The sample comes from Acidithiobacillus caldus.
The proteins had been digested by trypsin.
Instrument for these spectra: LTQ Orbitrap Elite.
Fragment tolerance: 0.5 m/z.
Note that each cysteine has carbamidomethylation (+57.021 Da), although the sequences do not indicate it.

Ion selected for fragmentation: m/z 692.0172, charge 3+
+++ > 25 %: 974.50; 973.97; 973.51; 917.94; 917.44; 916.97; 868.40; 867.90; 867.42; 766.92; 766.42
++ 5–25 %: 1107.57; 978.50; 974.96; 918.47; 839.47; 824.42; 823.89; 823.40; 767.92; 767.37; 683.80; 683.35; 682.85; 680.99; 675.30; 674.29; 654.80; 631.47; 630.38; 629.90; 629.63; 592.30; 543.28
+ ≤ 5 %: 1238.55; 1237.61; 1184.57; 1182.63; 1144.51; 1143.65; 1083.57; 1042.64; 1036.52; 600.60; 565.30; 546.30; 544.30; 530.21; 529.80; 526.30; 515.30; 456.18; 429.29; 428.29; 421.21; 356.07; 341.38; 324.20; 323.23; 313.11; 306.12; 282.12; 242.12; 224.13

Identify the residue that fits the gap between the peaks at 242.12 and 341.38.
Gap 99.26: valine (V), residue mass 99.07.

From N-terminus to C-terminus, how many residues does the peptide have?
Peptide length = 18 residues.

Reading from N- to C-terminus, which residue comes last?
R, arginine.

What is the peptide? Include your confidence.
KIVSDGNGMNAWVAWRNR
Certainty: almost certain, 99%
Also possible: none close

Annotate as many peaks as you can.
224.13: b2-18, 242.12: b2, 323.23: b3-18, 341.38: b3, 515.30: a5, 526.30: b5-17, 529.80: y8(2+), 543.28: b5, 680.99: y11(2+), 766.42: y13(2+), 823.89: y14(2+), 867.42: y15(2+), 916.97: y16(2+), 973.97: y17(2+)

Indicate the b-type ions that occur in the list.
b2, b3 and b5.